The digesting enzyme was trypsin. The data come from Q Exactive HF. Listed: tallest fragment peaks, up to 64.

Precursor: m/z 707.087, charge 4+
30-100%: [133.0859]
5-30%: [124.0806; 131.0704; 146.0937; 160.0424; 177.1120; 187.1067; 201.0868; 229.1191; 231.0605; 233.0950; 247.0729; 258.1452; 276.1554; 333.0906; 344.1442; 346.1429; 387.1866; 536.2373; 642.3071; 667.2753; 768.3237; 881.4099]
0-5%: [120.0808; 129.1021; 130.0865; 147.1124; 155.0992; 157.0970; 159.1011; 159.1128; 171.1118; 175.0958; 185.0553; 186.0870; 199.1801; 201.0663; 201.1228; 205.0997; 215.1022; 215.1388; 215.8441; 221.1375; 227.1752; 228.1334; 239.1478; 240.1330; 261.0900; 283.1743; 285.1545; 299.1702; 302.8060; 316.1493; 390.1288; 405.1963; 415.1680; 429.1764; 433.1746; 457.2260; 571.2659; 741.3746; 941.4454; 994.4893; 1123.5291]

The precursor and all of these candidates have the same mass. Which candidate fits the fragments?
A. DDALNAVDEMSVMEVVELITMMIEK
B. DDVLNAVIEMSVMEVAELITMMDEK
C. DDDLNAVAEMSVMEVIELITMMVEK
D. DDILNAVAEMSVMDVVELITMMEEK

D; DDILNAVAEMSVMDVVELITMMEEK.

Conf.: 0.99
Matched peaks: [(129.10, "y1-H2O"), (130.09, "y1-NH3"), (147.11, "y1"), (231.06, "b2"), (258.15, "y2-H2O"), (276.16, "y2"), (285.15, "internal NAV"), (299.17, "internal LNA"), (316.15, "a3"), (344.14, "b3"), (346.14, "internal VMD"), (387.19, "y3-H2O"), (390.13, "internal MEE"), (405.20, "y3"), (433.17, "internal SVMD"), (457.23, "b4"), (536.24, "y4"), (571.27, "b5"), (642.31, "b6"), (667.28, "y5"), (741.37, "b7"), (768.32, "y6"), (881.41, "y7"), (941.45, "b9"), (994.49, "y8"), (1123.53, "y9")]